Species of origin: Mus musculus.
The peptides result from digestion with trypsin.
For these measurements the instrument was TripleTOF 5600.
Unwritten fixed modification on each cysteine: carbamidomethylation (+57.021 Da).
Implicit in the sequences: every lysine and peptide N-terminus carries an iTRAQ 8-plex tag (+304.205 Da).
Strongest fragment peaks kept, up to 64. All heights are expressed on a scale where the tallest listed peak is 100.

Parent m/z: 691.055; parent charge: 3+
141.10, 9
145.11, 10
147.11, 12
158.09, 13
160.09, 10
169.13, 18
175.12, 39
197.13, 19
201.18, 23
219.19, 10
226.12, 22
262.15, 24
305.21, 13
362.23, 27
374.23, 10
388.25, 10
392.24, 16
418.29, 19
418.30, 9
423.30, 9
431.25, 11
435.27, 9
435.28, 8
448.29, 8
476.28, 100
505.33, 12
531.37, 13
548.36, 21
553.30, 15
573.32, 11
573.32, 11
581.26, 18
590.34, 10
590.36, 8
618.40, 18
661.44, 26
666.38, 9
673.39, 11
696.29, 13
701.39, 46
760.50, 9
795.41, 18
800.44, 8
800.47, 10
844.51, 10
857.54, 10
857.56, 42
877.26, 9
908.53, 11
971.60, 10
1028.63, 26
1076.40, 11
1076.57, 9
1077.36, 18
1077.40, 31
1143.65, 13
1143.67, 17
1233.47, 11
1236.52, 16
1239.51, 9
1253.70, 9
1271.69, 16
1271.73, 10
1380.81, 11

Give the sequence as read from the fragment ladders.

Precursor m/z 691.055 at 3+ works out to 2070.143 Da neutral mass.

y ladder, read from the C-terminal end, beginning with water plus a proton (19.018):
y1 175.12: +156.10 = R
y3 435.27: +260.15 = a gap that fits F + L/I (order open)
y4 548.36: +113.09 = L/I
y5 661.44: +113.08 = L/I
y6 760.50: +99.06 = V
y7 857.56: +97.06 = P
y8 971.60: +114.04 = N
y9 1028.63: +57.03 = G
y10 1143.65: +115.02 = D
y11 1271.73: +128.08 = Q
Mass difference, last y ion to MH+: 799.42 = an unassigned stretch

With a proton (1.007) as the starting point, the b ladder from the N-terminus reads:
b1 362.23: +361.22 = G with the terminal +304.21
b2 476.28: +114.05 = N
b3 573.32: +97.04 = P
b4 701.39: +128.07 = Q

b 701.39 plus y 1271.73 differs from the neutral mass plus two protons by 99.04 = V

These singly charged ions give only part of the sequence: GNPQVQDGNPVLL<260.15>R. Any L could be I.

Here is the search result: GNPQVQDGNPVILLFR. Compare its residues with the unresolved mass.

260.15 = LF (calculated 260.152)
Calculated mass 2070.153 Da; observed 2070.143 Da.

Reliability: 99%
Peaks accounted for: 158.09 = y1-NH3, 175.12 = y1, 226.12 = internal PQ, 305.21 = whole tag, 362.23 = b1, 423.30 = internal PVIL, 435.27 = y3, 448.29 = a2, 476.28 = b2, 548.36 = y4, 573.32 = b3, 661.44 = y5, 673.39 = a4, 701.39 = b4, 760.50 = y6, 857.56 = y7, 971.60 = y8, 1028.63 = y9, 1143.65 = y10, 1253.70 = y11-H2O, 1271.73 = y11